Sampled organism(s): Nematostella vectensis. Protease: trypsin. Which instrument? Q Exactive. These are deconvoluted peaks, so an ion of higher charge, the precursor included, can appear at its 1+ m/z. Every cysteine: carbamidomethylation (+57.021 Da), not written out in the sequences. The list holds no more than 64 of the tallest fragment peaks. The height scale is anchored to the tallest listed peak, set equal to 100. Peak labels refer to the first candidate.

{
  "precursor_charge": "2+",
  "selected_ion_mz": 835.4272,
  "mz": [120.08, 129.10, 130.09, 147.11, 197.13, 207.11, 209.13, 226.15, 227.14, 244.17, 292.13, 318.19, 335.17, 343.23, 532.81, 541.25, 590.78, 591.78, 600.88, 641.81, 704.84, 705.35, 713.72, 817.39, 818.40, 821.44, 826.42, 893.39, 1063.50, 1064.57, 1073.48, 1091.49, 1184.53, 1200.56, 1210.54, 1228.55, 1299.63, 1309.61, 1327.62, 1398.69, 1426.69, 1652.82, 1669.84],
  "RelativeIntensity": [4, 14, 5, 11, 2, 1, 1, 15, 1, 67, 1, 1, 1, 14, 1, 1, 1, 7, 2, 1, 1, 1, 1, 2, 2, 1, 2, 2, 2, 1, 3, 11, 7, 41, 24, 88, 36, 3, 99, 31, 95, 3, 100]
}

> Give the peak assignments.
* 147.11 = y1 +K
* 244.17 = y2 +P
* 343.23 = y3 +V
* 532.81 = y9++
* 292.13 = b3 +FSG
* 893.39 = b9
* 1091.49 = b11 +PT
* 1228.55 = b12 +H
* 1327.62 = b13 +V
* 1426.69 = b14 +V
* 129.10 = y1-H2O
* 130.09 = y1-NH3
* 226.15 = y2-H2O
* 227.14 = y2-NH3
* 1073.48 = b11-H2O
* 1210.54 = b12-H2O
* 1309.61 = b13-H2O
* 704.84 = b14-H2O++
* 207.11 = a2
* 1063.50 = a11
* 1200.56 = a12
* 1299.63 = a13
* 1398.69 = a14
* 826.42 = p-H2O++
* 1669.84 = p
* 197.13 = int(VP)
* 120.08 = Imm-F

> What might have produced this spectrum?
FSGAAGDRMPTHVVPK [0.99]

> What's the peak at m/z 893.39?
The peak at m/z 893.39 comes from b9, that is, the first 9 residues (FSGAAGDRM), charge 1+.

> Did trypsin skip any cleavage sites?
1 skipped, after R8.

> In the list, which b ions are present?
b3, b9, b11, b12, b13 and b14.

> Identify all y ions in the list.
y1, y2, y3 and y9.